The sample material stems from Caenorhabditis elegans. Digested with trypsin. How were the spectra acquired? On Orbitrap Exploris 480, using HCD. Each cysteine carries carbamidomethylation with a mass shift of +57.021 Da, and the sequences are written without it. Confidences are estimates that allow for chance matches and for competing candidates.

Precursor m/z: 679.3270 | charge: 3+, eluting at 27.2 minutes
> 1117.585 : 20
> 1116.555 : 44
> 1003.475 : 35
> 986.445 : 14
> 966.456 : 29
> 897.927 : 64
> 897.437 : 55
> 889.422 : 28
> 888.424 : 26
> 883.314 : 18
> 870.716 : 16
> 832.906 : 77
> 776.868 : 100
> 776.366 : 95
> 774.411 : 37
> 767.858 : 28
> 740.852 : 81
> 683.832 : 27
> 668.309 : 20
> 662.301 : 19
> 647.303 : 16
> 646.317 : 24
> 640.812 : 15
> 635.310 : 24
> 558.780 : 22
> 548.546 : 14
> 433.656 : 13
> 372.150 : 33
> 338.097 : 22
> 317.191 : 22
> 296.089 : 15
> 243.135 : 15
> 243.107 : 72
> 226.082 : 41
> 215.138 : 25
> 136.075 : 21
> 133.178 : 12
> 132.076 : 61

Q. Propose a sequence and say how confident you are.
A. NQELANSYLNDKEAEAAR (confidence 99%)

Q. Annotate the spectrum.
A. 776.868 y14^2+ M+1, 776.366 y14^2+, 740.852 y13^2+, 832.906 y15^2+, 243.107 b2, 897.437 y16^2+, 1116.555 y10, 226.082 b2-17, 774.411 y7, 1003.475 y9, 372.150 b3, 889.422 y8, 767.858 y14-17^2+, 683.832 y12^2+, 888.424 y16-18^2+, 215.138 int. EL-28, 646.317 y6, 558.780 y10^2+, 317.191 y3, 136.075 imm Y, 243.135 int. EL, 986.445 y9-17